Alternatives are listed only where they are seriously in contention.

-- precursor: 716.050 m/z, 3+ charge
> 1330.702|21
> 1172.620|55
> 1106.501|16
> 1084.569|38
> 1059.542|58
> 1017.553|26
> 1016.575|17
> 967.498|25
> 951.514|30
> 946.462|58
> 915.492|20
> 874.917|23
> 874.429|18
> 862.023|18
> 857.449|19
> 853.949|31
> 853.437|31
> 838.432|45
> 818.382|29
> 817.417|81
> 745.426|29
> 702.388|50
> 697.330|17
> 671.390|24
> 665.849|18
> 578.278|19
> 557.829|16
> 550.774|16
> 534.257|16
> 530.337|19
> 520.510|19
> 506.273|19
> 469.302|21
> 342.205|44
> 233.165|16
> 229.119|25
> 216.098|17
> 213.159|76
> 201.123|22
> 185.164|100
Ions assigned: 530.337 [y4] | 702.388 [y6] | 817.417 [y7] | 946.462 [y8] | 1059.542 [y9] | 1172.620 [y10] | 853.437 [y15(2+)] | 967.498 [y17(2+)] | 213.159 [b2] | 342.205 [b3] | 857.449 [b8-H2O] | 185.164 [a2] | 201.123 [int(VE-CO)] | 229.119 [int(VE)]
Best candidate: IVEVFGTEVLLEN(deam)GDINRK
Est. probability: 99%
Modified residues: deamidation on N13; Formula: C95H156N24O32; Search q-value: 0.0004; Organism: Homo sapiens; Observed mass: 2145.128 Da; Residues whose order the peaks leave open: I1-V2, F5-V9, G14-D15, I16-K19

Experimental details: Source species: Homo sapiens. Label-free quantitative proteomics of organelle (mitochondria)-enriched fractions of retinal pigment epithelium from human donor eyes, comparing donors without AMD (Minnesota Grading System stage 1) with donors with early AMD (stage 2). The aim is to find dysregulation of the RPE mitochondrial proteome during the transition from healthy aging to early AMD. Recorded for this sample: material: retinal pigment epithelium, organelle-enriched fraction; clinical group: no AMD (Minnesota Grading System stage 1). The proteins had been digested by trypsin. Spectrometer: Orbitrap Fusion Lumos.